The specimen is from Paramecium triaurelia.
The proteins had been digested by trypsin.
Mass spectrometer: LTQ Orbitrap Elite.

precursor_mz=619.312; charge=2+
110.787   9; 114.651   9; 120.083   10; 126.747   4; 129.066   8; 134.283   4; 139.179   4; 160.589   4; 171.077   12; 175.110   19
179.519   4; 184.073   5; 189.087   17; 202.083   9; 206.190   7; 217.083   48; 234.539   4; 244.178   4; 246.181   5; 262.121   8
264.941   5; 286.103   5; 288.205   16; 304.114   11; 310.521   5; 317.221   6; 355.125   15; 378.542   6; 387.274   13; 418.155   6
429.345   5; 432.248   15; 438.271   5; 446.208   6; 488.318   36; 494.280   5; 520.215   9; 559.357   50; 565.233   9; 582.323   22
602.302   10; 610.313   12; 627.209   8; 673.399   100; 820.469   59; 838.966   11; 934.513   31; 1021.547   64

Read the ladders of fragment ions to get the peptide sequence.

The precursor m/z of 619.312 at charge 2+ translates to a neutral mass of 1236.609 Da.

Take water plus a proton (19.018) as the start and read the y series from the C-terminus:
y2 288.205: +269.187 = a gap consistent with L/I + R
y3 387.274: +99.069 = V
y4 488.318: +101.044 = T
y5 559.357: +71.039 = A
y6 673.399: +114.042 = N
y7 820.469: +147.070 = F
y8 934.513: +114.044 = N
y9 1021.547: +87.034 = S
From the last y ion up to MH+: 216.07 = a gap consistent with D + T, or E + S

b ions: N-terminus first, starting mass one proton (1.007):
b2 217.083: +216.076 = a gap consistent with D + T, or E + S
b3 304.114: +87.031 = S
b4 418.155: +114.041 = N
b5 565.233: +147.078 = F

These singly charged ions give only part of the sequence: {216.076}SNFNATV{269.187}.

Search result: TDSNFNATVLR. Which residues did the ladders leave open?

- TD: calculated 216.075, observed 216.076
- LR: calculated 269.185, observed 269.187
Peptide mass: 1236.610 Da (calculated).

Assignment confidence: 99%
What each peak is:
  120.083 immonium F
  184.073 internal-SN-18
  189.087 a2
  202.083 internal-SN
  217.083 b2
  262.121 internal-NF
  286.103 b3-18
  288.205 y2
  304.114 b3
  387.274 y3
  418.155 b4
  488.318 y4
  559.357 y5
  565.233 b5
  610.313 prec-18(2+)
  673.399 y6
  820.469 y7
  934.513 y8
  1021.547 y9